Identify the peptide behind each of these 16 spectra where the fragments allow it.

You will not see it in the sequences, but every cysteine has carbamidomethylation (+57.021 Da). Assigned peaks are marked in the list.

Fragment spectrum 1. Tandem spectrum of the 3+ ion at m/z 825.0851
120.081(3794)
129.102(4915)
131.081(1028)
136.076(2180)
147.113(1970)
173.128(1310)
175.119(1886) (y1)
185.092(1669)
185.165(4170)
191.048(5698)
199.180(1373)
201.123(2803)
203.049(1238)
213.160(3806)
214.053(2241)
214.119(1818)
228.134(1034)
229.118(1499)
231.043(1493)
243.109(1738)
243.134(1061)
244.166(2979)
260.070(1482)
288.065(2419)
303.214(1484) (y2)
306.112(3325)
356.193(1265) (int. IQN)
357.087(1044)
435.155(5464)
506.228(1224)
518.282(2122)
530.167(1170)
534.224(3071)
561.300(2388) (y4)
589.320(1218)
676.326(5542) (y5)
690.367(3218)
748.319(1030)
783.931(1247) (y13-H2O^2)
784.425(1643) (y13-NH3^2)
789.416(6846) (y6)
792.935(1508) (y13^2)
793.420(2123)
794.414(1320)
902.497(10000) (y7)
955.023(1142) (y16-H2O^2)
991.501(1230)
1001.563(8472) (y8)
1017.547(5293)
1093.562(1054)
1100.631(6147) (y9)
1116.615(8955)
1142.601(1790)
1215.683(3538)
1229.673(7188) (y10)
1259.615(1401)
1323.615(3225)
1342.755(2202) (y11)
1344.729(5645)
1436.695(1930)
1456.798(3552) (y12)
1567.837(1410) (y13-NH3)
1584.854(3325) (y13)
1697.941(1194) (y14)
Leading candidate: [Acetyl]-M[Oxidation]GGNQQTIQNLEVVLIDEEKR selected as M+1
Assignment confidence: favoured, 80%
Other contenders: [Acetyl]-M[Oxidation]GGN[Deamidated]QQTIQNLEVVLIDEEKR (outside chance, 10%); something unlisted (outside chance, 10%)
Deamidation and a 13C precursor both add about 1 Da.

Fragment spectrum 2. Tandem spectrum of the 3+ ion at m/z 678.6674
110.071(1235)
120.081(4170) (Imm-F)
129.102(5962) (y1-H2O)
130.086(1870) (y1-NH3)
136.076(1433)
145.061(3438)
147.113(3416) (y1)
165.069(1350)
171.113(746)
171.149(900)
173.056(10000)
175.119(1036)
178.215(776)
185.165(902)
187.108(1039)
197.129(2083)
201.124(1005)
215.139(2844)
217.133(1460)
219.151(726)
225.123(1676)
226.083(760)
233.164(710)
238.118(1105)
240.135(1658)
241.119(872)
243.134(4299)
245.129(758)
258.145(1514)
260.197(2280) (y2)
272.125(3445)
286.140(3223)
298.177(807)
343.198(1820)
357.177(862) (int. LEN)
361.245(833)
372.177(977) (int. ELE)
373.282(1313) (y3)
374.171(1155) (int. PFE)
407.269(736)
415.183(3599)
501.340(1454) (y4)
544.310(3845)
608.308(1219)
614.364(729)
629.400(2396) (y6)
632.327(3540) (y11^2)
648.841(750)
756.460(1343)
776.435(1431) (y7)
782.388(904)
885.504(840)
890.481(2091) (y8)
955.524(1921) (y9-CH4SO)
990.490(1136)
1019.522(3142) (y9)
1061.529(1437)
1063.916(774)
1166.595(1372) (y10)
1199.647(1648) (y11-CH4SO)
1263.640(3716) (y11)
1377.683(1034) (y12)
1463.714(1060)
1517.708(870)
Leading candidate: [Acetyl]-EIELENPFENM[Oxidation]GAQLLK selected as M+1
Assignment confidence: probable, 95%

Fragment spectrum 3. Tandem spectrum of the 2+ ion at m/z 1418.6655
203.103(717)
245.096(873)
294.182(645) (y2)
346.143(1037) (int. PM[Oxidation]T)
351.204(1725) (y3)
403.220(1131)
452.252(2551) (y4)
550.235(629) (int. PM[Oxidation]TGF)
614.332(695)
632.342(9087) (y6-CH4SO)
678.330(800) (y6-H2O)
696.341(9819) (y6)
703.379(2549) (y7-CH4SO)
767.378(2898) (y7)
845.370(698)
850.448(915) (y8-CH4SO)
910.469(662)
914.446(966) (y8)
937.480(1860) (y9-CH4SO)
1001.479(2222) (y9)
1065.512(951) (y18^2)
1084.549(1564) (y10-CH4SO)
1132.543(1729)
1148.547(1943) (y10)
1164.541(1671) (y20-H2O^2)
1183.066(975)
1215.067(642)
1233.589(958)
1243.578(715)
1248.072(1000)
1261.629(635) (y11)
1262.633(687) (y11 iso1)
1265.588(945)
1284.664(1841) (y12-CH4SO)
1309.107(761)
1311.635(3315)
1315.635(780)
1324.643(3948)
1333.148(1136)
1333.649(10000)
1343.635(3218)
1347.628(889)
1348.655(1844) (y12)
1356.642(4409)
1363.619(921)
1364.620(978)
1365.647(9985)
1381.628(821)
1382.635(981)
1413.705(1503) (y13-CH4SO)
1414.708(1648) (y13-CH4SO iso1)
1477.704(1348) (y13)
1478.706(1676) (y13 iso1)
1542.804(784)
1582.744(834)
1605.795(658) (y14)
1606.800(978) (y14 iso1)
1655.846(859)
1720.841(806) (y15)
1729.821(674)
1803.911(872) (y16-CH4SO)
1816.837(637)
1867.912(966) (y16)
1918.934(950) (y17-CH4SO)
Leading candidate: [Acetyl]-ISTM[Oxidation]TDFDFN[Deamidated]KESLFSFAPM[Oxidation]TGFK
Assignment confidence: favoured, 80%
Other contenders: [Acetyl]-ISTM[Oxidation]TDFDFNKESLFSFAPM[Oxidation]TGFK selected as M+1 (outside chance, 10%)
Deamidation and a 13C precursor both add about 1 Da.

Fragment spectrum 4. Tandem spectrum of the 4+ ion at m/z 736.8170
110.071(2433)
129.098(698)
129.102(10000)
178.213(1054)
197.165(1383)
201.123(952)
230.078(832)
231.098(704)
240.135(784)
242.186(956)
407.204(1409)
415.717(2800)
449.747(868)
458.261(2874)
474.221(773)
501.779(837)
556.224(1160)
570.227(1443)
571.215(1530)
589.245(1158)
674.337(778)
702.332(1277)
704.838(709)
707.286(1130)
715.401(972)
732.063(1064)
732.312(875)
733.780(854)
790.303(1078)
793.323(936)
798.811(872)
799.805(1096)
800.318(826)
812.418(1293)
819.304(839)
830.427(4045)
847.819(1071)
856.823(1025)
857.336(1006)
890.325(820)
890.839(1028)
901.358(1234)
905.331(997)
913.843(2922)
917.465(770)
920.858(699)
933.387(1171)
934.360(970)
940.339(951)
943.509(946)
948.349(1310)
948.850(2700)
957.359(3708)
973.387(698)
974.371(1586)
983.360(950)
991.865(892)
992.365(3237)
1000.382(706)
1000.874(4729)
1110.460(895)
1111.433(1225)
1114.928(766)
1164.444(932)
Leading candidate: none found

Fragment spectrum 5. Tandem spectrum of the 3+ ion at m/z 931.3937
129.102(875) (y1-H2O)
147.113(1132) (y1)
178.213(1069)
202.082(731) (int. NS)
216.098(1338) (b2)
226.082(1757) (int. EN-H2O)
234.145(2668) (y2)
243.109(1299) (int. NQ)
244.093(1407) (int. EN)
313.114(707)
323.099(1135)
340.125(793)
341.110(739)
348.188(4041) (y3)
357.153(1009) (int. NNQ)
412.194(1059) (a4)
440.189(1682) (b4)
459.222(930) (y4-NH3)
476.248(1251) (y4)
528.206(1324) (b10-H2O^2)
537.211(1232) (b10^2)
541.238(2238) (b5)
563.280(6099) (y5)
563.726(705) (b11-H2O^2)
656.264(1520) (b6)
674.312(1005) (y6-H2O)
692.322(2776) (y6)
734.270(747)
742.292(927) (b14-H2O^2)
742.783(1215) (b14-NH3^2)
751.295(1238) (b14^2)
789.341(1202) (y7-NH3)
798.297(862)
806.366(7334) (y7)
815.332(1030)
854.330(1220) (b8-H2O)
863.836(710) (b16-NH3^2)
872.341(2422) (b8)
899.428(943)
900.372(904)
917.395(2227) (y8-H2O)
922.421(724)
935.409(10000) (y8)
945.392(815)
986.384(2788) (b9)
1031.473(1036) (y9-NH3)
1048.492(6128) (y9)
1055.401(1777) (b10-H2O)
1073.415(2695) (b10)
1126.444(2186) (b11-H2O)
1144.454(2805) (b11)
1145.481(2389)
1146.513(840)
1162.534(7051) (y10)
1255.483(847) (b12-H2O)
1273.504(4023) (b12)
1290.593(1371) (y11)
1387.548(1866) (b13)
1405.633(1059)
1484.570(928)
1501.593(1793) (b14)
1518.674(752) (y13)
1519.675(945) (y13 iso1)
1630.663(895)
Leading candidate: TNSHTN[Deamidated]SENSAENNQNLENESQNSK selected as M+1
Assignment confidence: probable, 95%

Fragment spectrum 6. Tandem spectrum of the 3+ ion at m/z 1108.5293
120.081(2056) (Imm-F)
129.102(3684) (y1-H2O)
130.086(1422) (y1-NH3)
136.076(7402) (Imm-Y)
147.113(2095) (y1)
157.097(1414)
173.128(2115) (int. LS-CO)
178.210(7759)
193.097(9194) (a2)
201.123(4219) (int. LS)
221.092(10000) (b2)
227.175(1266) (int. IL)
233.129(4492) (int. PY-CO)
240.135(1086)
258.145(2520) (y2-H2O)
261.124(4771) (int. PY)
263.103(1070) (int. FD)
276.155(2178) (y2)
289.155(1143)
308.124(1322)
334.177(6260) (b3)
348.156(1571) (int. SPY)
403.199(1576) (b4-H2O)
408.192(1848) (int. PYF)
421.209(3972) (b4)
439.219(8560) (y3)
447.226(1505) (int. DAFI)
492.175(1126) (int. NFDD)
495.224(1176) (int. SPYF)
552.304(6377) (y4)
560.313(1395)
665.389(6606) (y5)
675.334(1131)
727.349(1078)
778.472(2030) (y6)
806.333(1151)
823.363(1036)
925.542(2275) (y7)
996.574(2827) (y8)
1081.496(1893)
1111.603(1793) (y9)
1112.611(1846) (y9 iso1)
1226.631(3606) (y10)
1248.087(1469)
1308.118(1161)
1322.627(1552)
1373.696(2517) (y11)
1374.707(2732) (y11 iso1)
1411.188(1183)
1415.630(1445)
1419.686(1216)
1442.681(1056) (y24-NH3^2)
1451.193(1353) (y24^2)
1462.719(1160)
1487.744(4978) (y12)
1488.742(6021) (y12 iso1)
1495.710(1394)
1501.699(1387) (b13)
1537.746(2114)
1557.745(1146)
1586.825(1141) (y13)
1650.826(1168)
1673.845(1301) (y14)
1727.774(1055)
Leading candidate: GYLSPYFSTNKENM[Oxidation]SVNFDDAFILIYEK selected as M+2
Assignment confidence: probable, 95%

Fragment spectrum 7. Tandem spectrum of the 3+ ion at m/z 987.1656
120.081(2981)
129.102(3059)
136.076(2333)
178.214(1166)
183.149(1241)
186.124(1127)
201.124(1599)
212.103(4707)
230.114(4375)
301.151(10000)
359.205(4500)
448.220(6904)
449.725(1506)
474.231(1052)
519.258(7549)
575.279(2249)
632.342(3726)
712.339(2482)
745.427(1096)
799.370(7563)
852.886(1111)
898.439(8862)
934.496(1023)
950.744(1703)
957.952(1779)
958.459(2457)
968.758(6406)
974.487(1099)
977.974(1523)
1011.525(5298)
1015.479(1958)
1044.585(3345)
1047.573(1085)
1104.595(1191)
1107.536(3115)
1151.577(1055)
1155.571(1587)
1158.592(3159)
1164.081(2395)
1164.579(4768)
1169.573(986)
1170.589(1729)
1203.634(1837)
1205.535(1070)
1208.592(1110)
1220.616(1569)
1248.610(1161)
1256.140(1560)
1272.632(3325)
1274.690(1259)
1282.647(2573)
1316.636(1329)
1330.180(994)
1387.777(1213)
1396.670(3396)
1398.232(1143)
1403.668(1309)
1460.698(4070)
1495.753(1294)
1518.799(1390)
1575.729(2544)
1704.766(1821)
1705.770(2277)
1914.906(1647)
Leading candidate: none found

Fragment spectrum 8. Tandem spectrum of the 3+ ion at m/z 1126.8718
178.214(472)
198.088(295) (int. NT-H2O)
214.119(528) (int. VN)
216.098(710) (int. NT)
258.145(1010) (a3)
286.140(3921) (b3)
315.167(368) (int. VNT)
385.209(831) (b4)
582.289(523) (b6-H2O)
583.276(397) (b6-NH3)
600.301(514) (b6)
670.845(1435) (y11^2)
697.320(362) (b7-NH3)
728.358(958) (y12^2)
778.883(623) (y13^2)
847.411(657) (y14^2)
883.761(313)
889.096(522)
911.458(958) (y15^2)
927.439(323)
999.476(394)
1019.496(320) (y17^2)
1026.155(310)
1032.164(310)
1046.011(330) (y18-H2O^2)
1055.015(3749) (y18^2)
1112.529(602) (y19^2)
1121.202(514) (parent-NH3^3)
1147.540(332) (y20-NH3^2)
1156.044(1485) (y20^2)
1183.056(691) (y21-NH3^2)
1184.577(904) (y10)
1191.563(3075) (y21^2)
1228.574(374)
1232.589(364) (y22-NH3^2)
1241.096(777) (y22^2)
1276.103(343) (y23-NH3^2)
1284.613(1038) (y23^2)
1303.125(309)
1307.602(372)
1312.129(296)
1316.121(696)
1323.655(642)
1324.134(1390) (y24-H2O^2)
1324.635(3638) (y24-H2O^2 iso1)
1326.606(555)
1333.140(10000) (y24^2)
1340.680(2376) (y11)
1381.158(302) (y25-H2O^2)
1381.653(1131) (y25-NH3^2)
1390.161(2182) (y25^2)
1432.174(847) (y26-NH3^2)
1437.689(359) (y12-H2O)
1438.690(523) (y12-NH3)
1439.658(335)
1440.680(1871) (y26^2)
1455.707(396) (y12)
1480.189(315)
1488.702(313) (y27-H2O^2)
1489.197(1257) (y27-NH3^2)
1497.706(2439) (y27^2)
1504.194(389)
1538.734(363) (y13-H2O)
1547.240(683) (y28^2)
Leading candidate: DGIVNTNPSVASDASEKHTN[Deamidated]RQPQQVNNNSR
Assignment confidence: secure, 98%

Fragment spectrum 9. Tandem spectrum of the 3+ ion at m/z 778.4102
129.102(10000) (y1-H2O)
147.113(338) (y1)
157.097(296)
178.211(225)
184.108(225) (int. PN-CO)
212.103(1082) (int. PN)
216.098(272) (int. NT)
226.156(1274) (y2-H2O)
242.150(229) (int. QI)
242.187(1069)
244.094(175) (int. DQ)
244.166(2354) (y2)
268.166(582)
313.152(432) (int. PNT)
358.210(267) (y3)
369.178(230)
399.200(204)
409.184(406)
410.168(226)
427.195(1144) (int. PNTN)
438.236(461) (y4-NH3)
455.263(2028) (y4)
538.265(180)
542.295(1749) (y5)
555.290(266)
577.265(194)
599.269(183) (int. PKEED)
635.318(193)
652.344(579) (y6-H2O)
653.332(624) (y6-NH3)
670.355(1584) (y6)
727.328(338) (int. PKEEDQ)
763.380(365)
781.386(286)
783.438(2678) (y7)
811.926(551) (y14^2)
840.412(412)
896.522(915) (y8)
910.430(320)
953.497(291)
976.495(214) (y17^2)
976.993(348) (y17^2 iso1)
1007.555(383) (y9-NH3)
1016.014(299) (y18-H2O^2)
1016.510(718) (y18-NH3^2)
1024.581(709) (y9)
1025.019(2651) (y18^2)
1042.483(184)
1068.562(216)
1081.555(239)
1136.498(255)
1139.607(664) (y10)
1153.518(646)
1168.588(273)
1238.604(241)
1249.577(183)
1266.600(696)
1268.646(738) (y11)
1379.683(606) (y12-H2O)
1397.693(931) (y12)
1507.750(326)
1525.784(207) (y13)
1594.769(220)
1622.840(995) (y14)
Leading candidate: [Acetyl]-IKPNTNPKEEDQIIQSPNPK selected as M+1
Assignment confidence: secure, 99%

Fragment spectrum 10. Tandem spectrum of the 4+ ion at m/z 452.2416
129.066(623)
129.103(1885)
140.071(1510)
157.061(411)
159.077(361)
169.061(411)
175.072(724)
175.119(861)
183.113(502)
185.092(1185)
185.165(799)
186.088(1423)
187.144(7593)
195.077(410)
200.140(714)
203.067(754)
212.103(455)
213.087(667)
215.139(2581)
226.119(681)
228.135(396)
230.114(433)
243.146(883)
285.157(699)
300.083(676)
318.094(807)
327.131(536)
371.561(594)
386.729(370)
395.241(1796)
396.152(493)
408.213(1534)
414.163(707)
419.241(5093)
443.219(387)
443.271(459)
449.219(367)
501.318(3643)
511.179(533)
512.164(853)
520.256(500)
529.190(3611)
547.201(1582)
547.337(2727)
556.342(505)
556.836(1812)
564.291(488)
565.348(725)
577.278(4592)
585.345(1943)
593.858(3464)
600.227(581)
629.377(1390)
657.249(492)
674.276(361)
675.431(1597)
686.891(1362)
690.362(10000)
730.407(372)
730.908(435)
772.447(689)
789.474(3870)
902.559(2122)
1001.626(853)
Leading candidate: no reliable match

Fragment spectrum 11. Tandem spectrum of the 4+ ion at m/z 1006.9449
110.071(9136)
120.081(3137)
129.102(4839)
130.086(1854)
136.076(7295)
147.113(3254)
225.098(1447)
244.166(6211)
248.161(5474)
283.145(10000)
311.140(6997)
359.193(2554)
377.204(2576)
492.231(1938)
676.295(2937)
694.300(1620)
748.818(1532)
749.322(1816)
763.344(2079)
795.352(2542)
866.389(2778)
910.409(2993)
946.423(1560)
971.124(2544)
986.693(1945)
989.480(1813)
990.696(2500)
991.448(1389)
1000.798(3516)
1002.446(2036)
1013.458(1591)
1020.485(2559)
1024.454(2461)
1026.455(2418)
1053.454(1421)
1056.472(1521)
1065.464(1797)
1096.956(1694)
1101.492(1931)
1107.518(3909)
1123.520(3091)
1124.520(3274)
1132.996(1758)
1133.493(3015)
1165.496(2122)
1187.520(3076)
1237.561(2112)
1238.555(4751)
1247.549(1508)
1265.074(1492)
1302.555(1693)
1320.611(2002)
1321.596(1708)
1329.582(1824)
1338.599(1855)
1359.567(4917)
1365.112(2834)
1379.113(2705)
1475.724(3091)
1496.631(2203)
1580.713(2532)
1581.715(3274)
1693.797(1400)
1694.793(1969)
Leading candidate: unassigned

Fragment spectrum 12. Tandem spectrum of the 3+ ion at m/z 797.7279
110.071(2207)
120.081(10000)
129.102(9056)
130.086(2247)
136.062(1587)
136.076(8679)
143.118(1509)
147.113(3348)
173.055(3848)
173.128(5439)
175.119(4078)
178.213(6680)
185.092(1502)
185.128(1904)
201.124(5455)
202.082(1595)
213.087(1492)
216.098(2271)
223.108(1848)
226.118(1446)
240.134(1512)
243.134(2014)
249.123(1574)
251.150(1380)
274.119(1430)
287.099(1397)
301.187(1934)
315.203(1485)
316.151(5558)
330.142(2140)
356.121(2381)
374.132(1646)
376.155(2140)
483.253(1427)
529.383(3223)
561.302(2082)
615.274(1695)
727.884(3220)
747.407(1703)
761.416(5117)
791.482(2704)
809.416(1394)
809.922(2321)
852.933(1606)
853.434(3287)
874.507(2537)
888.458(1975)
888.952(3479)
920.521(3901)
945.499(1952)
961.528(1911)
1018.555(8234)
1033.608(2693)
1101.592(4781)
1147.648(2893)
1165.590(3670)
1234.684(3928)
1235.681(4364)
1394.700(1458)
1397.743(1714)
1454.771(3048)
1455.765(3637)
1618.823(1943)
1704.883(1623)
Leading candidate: none found

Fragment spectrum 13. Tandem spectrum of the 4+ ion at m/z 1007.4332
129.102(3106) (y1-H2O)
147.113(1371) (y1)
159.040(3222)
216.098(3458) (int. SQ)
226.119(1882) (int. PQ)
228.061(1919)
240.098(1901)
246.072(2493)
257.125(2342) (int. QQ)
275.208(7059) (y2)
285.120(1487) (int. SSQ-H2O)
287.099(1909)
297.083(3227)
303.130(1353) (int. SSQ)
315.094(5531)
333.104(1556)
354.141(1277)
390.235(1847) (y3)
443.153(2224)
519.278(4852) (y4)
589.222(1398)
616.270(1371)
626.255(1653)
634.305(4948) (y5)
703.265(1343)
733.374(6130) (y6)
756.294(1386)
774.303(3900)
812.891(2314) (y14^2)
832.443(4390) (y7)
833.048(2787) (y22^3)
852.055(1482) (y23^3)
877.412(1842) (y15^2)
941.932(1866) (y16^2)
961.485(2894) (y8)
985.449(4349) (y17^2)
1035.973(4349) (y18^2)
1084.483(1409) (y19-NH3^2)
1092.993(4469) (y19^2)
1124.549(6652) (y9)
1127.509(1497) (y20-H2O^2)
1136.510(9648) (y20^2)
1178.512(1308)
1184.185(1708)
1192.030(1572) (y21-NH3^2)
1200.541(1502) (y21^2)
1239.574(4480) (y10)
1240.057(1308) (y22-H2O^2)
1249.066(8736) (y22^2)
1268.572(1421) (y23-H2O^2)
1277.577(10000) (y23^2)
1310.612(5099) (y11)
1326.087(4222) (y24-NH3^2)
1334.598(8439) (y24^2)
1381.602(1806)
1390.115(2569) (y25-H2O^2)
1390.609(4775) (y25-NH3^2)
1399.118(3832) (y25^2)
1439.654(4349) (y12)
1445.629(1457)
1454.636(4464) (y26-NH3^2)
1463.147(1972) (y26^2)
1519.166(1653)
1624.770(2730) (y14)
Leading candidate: [Acetyl]-DSSQQNANSQQENGPQSNTSEEGKEADYEVVDEDKK
Assignment confidence: secure, 99%

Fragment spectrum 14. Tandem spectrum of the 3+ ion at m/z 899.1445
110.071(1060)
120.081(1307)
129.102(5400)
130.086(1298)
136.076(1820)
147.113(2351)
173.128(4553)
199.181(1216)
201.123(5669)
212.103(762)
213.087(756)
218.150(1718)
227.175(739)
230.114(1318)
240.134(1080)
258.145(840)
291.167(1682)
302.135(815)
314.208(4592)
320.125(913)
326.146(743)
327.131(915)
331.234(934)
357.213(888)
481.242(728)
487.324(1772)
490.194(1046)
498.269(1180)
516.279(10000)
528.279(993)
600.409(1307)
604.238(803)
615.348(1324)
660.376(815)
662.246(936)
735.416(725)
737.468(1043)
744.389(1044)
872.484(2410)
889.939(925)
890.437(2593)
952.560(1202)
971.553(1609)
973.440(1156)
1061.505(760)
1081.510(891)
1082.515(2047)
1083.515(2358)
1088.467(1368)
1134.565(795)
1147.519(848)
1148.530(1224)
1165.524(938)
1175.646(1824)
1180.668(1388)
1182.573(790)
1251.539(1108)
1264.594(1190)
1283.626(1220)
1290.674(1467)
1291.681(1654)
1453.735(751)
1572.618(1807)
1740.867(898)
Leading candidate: not identified

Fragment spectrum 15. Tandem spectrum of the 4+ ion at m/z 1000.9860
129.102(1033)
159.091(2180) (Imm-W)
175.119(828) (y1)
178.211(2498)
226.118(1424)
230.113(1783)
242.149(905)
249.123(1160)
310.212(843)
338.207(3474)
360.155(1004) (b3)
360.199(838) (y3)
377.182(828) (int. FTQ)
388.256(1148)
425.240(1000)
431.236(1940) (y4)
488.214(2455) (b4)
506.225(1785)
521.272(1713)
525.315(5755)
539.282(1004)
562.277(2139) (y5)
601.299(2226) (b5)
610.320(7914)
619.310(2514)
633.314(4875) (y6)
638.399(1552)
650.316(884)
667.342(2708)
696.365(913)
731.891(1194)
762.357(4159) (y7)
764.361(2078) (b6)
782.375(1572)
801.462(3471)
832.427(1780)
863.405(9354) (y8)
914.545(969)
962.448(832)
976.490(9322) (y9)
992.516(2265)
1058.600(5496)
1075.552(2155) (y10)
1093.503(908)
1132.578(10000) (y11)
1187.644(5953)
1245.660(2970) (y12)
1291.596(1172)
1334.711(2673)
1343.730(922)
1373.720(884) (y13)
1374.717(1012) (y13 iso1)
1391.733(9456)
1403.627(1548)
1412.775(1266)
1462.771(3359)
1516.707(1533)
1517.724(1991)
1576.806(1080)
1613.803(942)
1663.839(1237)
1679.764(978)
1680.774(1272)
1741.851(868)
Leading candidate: [Glu->pyro-Glu]-EFTQIYPQPSW[Oxidation]VEHDPTEIWGSQLGVITEAMANAR selected as M+2
Assignment confidence: uncertain, 50%
Other contenders: [Glu->pyro-Glu]-EFTQIYPQPSWVEHDPTEIW[Oxidation]GSQLGVITEAMANAR selected as M+2 (uncertain, 50%)
Too few site-determining ions to place the modification firmly.

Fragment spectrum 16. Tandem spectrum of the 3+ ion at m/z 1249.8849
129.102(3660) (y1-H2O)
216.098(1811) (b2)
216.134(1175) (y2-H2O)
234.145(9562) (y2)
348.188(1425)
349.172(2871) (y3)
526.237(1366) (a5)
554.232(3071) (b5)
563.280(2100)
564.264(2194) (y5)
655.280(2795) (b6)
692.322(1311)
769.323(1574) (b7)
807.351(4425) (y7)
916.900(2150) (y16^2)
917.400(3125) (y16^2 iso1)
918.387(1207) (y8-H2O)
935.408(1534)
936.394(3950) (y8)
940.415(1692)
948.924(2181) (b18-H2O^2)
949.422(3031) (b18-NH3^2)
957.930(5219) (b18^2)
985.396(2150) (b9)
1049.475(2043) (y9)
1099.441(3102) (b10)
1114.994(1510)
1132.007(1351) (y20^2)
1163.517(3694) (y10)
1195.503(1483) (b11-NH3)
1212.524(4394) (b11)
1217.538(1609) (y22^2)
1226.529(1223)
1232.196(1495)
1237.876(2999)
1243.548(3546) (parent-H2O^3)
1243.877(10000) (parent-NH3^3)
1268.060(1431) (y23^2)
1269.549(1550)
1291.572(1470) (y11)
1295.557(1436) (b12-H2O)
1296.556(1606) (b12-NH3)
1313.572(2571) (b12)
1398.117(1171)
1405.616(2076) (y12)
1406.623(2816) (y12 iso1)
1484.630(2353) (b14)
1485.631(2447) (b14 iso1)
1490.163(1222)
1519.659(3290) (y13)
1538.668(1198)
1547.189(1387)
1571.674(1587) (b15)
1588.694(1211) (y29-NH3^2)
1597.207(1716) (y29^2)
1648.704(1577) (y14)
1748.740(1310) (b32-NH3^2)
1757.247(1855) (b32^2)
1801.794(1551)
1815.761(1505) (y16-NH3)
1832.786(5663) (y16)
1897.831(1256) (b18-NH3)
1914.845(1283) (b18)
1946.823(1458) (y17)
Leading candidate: NTSNHTNSENLTGNSTKNPSENNQNLENESQN[Deamidated]SK selected as M+1
Assignment confidence: probable, 90%

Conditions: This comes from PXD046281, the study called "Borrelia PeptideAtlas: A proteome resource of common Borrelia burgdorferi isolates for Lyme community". The sample comes from Borreliella burgdorferi. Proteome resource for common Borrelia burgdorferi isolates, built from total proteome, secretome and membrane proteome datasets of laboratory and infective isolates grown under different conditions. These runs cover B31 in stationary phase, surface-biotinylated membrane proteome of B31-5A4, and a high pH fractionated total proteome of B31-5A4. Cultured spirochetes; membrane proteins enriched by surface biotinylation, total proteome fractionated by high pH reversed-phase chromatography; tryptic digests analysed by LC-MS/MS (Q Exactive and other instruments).